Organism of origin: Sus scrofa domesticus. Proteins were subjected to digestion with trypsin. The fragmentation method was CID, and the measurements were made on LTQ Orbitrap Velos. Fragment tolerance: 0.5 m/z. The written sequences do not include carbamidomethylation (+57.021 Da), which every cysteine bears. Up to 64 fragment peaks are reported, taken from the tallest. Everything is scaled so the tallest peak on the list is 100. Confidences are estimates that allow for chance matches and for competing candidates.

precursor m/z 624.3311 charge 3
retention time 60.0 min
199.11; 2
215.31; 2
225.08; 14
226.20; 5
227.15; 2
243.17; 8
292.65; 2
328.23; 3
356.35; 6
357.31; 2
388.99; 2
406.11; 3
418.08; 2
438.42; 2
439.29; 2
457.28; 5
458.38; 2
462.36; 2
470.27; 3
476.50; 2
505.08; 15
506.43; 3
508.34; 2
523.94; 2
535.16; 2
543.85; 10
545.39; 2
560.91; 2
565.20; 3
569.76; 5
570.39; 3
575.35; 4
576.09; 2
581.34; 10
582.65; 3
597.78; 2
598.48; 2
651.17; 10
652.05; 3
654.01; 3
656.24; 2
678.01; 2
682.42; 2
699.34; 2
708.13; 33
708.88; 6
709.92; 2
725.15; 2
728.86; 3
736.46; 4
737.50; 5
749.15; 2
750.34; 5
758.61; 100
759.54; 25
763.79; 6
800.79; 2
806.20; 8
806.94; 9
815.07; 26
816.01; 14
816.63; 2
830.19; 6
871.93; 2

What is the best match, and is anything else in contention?
[Acetyl]-SLLTNYEGLRHQIER - secure

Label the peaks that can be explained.
b(2)-H2O = 225.08 | b(2) = 243.17 | a(3) = 328.23 | b(3) = 356.35 | b(4) = 457.28 | b(4) isotope = 458.38 | y(7)++ = 476.50 | y(8)++ = 505.08 | y(13)+++ = 543.85 | y(4) = 545.39 | y(14)+++ = 581.34 | y(10)++ = 651.17 | y(11)++ = 708.13 | y(12)++ = 758.61 | y(13)-H2O++ = 806.20 | y(13)++ = 815.07

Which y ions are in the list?
y4, y7, y8, y10, y11, y12, y13 and y14.